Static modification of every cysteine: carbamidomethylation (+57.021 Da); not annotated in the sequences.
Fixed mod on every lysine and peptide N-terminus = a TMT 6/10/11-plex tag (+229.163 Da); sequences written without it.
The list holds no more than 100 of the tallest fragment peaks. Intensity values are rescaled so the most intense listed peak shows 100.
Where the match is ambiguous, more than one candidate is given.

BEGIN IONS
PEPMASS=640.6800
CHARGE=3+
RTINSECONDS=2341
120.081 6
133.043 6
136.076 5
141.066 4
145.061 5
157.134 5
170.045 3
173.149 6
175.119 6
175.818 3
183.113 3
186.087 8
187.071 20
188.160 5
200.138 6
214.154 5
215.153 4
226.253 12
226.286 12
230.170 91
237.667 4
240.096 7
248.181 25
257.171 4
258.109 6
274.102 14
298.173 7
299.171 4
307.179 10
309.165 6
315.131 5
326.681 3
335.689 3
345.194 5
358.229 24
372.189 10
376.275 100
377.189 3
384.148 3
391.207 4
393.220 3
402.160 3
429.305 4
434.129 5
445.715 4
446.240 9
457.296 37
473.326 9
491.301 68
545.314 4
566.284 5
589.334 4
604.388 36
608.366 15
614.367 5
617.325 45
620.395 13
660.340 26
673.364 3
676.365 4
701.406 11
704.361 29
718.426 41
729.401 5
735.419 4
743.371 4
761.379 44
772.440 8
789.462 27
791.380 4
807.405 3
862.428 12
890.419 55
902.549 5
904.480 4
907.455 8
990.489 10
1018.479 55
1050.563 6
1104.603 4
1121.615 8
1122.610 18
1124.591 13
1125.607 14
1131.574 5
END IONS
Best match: QVCSGEQLANLDK
Reliability: 0.99
Next best: none in contention
Chemical formula: C75[13C]8H140N20[15N]2O27S | Monoisotopic mass: 1919.0188 Da | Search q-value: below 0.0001 | From protein: Exocyst complex component 5 (EXOC5, O00471) | Position in protein: 673-685 | Species: Homo sapiens | Observed mass: 1919.018 Da
Peak identities: 133.043: imm C(cam); 145.061: internal SG; 186.087: internal AN; 187.071: internal GE; 230.170: whole tag; 240.096: internal EQ-H2O; 258.109: internal EQ; 274.102: internal SGE; 299.171: internal LAN; 315.131: internal GEQ; 358.229: b1; 376.275: y1; 402.160: internal SGEQ; 429.305: a2; 457.296: b2; 491.301: y2; 589.334: a3; 604.388: y3; 617.325: b3; 676.365: a4; 701.406: y4-NH3; 704.361: b4; 718.426: y4; 743.371: b5-H2O; 761.379: b5; 772.440: y5-NH3; 789.462: y5; 862.428: a6; 890.419: b6; 902.549: y6; 990.489: a7; 1018.479: b7; 1131.574: b8

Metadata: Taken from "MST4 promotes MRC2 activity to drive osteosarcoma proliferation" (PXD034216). Species of origin: Homo sapiens. Proteins were cut into peptides with trypsin. Fragment spectra were generated by HCD and measured on Orbitrap Fusion.